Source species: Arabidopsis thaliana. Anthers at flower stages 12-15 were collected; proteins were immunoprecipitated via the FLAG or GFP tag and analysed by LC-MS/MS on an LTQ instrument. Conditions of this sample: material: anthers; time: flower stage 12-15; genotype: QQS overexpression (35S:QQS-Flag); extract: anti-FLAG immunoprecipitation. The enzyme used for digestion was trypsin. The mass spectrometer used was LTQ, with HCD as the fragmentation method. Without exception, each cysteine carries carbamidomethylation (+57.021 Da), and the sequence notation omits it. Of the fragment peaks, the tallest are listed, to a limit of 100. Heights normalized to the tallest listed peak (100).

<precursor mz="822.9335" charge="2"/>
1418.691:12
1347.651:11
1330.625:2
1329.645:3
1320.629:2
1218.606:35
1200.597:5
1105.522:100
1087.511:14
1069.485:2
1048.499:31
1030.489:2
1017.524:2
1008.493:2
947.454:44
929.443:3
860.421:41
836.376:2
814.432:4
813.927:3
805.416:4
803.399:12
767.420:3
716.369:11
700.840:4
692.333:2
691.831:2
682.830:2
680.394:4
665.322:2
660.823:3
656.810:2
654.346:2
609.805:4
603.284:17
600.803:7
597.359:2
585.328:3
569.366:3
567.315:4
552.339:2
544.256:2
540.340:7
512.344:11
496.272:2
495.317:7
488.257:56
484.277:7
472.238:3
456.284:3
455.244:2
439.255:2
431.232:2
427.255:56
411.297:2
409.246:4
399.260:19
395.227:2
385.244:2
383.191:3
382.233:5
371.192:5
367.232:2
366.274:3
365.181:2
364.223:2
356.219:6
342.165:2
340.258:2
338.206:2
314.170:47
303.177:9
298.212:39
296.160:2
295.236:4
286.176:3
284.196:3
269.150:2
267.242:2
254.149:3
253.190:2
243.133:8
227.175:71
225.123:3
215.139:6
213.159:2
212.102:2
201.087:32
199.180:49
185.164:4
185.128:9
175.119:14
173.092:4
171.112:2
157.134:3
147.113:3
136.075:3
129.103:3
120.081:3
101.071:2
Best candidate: LLAELGTSGSLDGQQR (confident, 99%)
Mods: none | Calculated mass: 1643.8479 Da | Bond coverage: 14 of 15 | Precursor neutral mass: 1643.852 Da | Cleavage: one end was not made by the enzyme
Assignments:
mz,ion
101.071,imm(Q)
157.134,int LA-CO
171.112,int LG
173.092,int AE-CO
175.119,y1
185.128,int LA
199.180,a2
201.087,int AE
215.139,int EL-CO
225.123,int EL-H2O
227.175,b2
243.133,int EL
296.160,int LAE-H2O
298.212,b3
303.177,y2
314.170,int LAE
371.192,int AELG
399.260,a4
409.246,b4-H2O
427.255,b4
431.232,y3
488.257,y4
512.344,a5
540.340,b5
544.256,y11-H2O^2
569.366,a6
597.359,b6
600.803,y12-H2O^2
603.284,y5
609.805,y12^2
665.322,y13-H2O^2
680.394,b7-H2O
700.840,y14-H2O^2
716.369,y6
803.399,y7
813.927,prec-H2O^2
814.432,prec-H2O^2 iso1
860.421,y8
929.443,y9-H2O
947.454,y9
1030.489,y10-H2O
1048.499,y10
1087.511,y11-H2O
1105.522,y11
1200.597,y12-H2O
1218.606,y12
1329.645,y13-H2O
1330.625,y13-NH3
1347.651,y13
1418.691,y14